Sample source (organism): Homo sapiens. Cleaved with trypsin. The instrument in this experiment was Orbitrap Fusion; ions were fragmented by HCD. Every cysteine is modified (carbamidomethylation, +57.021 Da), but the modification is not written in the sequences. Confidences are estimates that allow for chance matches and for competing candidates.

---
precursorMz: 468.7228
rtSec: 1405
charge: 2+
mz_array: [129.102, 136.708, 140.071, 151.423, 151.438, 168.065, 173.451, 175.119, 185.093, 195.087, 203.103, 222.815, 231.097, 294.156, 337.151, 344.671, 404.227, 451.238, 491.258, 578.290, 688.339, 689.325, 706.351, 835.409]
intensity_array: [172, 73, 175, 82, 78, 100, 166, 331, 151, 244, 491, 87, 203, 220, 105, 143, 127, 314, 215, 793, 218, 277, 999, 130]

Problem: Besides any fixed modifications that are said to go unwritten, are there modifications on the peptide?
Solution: No modifications to list.

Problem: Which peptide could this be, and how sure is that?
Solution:
1. TEQSSQTR	99%

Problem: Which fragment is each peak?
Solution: y1 at 175.119; y3 at 404.227; y4 at 491.258; y5 at 578.290; y6 at 706.351; b2 at 231.097; y6-H2O at 688.339; y6-NH3 at 689.325; y6-H2O^2 at 344.671; a2 at 203.103